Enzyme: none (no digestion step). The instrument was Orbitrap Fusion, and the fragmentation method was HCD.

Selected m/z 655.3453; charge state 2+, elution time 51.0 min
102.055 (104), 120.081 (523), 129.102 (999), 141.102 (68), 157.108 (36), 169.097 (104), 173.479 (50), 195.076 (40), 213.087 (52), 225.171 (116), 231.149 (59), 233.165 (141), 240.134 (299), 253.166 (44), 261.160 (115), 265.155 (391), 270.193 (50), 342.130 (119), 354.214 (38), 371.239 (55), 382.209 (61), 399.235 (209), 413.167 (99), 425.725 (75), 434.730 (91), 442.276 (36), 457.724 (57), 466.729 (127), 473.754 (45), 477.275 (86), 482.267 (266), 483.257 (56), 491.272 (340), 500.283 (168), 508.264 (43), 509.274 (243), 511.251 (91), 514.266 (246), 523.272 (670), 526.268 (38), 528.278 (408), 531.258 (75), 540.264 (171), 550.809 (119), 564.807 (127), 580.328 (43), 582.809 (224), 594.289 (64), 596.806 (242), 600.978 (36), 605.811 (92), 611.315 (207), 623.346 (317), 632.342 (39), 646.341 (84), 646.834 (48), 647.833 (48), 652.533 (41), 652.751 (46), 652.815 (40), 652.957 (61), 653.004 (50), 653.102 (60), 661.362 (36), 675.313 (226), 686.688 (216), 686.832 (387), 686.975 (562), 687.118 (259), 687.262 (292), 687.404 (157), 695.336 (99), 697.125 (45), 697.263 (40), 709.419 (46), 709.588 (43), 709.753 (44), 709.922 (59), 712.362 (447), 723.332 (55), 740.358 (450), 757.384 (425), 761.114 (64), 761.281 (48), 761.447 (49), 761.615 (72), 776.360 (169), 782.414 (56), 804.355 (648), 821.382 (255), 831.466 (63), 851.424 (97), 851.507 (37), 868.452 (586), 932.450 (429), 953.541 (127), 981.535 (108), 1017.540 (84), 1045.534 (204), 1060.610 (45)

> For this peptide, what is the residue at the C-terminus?
Valine [V].

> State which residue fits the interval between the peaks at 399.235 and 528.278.
Difference 129.043, in line with glutamate (E) (residue mass 129.043).

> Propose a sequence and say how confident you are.
RLEEM(ox)EKIFV (prob. 0.99)

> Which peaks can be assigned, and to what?
102.055 immonium E, 120.081 immonium F, 253.166 b2-NH3, 265.155 y2, 270.193 b2, 371.239 a3, 382.209 b3-NH3, 399.235 b3, 457.724 b7-H2O 2+, 466.729 b7 2+, 500.283 a4, 511.251 b4-NH3, 514.266 b8-H2O 2+, 523.272 b8 2+, 528.278 b4, 596.806 b9 2+, 611.315 b5-CH4SO, 623.346 precursor-CH4SO 2+, 646.341 precursor-H2O 2+, 646.834 precursor-NH3 2+, 675.313 b5, 740.358 b6-CH4SO, 776.360 a6, 782.414 y6, 804.355 b6, 868.452 b7-CH4SO, 932.450 b7, 981.535 b8-CH4SO, 1017.540 a8, 1045.534 b8

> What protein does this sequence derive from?
Cap-specific mRNA (nucleoside-2'-O-)-methyltransferase 1 (CMTR1, Q8N1G2), residues 708 to 717.

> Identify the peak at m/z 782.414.
At m/z 782.414: y6, corresponding to the last 6 residues (MEKIFV), charge 1+.

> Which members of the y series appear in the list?
y2 and y6.

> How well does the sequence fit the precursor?
Against the calculated m/z of 655.3447, the error is +1.0 ppm.